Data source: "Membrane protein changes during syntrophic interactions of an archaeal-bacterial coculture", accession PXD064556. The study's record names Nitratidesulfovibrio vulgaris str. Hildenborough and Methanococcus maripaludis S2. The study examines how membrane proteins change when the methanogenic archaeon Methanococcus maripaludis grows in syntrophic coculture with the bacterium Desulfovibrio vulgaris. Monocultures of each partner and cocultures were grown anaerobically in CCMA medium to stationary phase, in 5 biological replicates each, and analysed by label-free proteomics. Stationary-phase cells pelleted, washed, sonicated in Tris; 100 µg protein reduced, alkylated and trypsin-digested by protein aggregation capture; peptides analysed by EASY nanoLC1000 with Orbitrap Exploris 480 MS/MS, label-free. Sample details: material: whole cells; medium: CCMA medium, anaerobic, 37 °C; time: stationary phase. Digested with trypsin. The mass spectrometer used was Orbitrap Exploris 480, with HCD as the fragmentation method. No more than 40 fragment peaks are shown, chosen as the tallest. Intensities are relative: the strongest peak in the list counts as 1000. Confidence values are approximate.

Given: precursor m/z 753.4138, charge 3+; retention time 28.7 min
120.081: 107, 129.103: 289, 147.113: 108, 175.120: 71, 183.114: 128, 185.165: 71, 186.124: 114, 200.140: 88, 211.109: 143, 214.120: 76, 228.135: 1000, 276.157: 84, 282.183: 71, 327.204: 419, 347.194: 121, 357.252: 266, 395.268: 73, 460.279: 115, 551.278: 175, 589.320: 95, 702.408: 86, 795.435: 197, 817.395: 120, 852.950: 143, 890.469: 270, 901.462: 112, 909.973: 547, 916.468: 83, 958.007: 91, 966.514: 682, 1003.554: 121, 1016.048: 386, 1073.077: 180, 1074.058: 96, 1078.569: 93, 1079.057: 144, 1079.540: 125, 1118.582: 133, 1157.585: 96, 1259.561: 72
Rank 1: LNVLNDGGKTKDIGMLELAEK 99%
Molecular formula: C97H168N26O33S
Error: +9.2 ppm
Explained intensity: 78%
Cleavages seen: 15 of 20
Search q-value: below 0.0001
Protein: Tetrahydromethanopterin S-methyltransferase subunit H (mtrH, Q6LWY7)
Precursor neutral mass: 2257.220 Da
Fragment ions: 129.103 is y1-H2O, 147.113 is y1, 186.124 is GK internal, 200.140 is a2, 211.109 is b2-NH3, 214.120 is NV internal, 228.135 is b2, 276.157 is y2, 327.204 is b3, 347.194 is y3, 460.279 is y4, 551.278 is y10-NH3++, 589.320 is y5, 702.408 is y6, 795.435 is y15++, 852.950 is y16++, 890.469 is y8, 901.462 is y17-NH3++, 909.973 is y17++, 958.007 is y18-NH3++, 966.514 is y18++, 1003.554 is y9, 1016.048 is y19++, 1073.077 is y20++, 1118.582 is y10